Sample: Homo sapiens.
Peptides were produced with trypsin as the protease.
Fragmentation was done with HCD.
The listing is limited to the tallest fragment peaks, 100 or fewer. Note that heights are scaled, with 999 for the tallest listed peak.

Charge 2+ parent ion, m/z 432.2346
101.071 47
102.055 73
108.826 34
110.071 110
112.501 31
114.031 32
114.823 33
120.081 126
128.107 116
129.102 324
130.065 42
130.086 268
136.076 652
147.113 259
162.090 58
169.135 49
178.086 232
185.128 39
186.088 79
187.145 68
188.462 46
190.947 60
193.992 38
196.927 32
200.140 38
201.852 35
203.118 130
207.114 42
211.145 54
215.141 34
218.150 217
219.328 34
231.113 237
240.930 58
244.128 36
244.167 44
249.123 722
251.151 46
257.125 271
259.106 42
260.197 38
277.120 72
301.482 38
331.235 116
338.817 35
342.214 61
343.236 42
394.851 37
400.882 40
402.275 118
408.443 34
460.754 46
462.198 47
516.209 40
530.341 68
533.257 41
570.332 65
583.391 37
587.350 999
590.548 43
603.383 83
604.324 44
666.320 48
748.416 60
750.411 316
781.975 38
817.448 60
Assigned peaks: y6 = 587.35; a2 = 249.12; immonium Y = 136.08; y1-H2O = 129.10; y7 = 750.41; internal GQA = 257.13; y1-NH3 = 130.09; y1 = 147.11; y2 = 218.15; y4 = 402.28; y3 = 331.24; internal GQ = 186.09; b2 = 277.12; y6-NH3 = 570.33; immonium Q = 101.07; b4 = 462.20; b2-H2O = 259.11; b5-NH3 = 516.21; internal AL = 185.13; y2-H2O = 200.14
Proposed peptide: (ac)-AYGQALAK (prob. 99%)
Monoisotopic mass: 862.4549 Da | Error: -0.3 ppm | Cleavages seen: 6 of 7 | Protein: Transketolase (TKT, P29401) | Observed mass: 862.455 Da